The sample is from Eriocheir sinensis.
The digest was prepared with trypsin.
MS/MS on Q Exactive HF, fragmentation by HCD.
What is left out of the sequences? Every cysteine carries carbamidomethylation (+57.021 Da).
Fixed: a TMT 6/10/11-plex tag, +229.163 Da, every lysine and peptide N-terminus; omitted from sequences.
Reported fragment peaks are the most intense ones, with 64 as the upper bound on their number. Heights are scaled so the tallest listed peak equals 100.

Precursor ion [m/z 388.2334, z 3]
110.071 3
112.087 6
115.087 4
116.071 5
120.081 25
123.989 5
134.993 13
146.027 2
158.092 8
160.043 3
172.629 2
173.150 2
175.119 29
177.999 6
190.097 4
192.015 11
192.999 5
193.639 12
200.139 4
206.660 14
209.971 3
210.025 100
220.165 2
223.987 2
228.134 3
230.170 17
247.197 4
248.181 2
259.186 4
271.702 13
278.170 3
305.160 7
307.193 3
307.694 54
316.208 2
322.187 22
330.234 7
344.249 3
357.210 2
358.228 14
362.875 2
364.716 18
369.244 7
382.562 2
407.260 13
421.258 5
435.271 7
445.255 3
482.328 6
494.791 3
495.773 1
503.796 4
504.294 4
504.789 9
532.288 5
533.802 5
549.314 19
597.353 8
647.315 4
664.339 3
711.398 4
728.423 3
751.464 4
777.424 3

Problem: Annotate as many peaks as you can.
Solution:
* 175.119 = y1
* 322.187 = y2
* 435.271 = y3
* 549.314 = y4
* 664.339 = y5
* 777.424 = y6
* 193.639 = b1++
* 307.694 = b3++
* 728.423 = b4
* 364.716 = b4++
* 421.258 = b5++
* 494.791 = b6++
* 158.092 = y1-NH3
* 305.160 = y2-NH3
* 532.288 = y4-NH3
* 647.315 = y5-NH3
* 482.328 = b2-NH3
* 597.353 = b3-NH3
* 711.398 = b4-NH3
* 382.562 = precursor-NH3+++
* 200.139 = int(NI-CO)
* 228.134 = int(NI)
* 112.087 = imm R-NH3
* 120.081 = imm F
* 230.170 = tag ion

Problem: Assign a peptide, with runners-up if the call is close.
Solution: RIDNIFR (0.99)

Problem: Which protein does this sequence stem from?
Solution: Cryptocyanin (A0A0A6ZD98), residues 411 to 417.

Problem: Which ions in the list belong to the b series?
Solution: b1, b3, b4, b5 and b6.

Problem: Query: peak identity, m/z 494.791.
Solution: The annotation at m/z 494.791 is b6++, which stands for the first 6 residues (RIDNIF), charge 2+.